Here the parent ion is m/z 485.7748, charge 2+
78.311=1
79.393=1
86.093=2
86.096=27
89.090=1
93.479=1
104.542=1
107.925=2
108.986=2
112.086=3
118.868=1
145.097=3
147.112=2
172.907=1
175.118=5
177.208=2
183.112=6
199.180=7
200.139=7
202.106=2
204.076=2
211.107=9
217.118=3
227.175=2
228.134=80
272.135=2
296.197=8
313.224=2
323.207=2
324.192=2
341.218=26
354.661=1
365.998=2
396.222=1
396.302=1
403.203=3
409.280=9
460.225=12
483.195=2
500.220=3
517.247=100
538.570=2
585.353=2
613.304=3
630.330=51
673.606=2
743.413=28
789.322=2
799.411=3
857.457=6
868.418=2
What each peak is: 86.096 [immonium L/I], 112.086 [immonium R-NH3], 175.118 [y1], 199.180 [internal LI-CO], 200.139 [a2], 211.107 [b2-NH3], 227.175 [internal LI], 228.134 [b2], 272.135 [y2-NH3], 313.224 [a3], 323.207 [b3-H2O], 324.192 [b3-NH3], 341.218 [b3], 403.203 [y4], 460.225 [y5], 500.220 [y6-NH3], 517.247 [y6], 613.304 [y7-NH3], 630.330 [y7], 743.413 [y8], 857.457 [y9]
Top hit: LNLIGGGGNR (near certain)
Mods: none | Elemental formula: C40H71N15O13 | Theoretical neutral mass: 969.5356 Da | Error: -0.5 ppm | Cleavages seen: 7 of 9 | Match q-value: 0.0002 | Order not shown by the fragments: G7-N9

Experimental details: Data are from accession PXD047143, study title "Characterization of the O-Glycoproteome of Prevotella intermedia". The sample was taken from Prevotella intermedia ATCC 25611 = DSM 20706. Recorded for this sample: strain: ATCC 25611. Enzyme: trypsin. Instrument used: Orbitrap Fusion Lumos.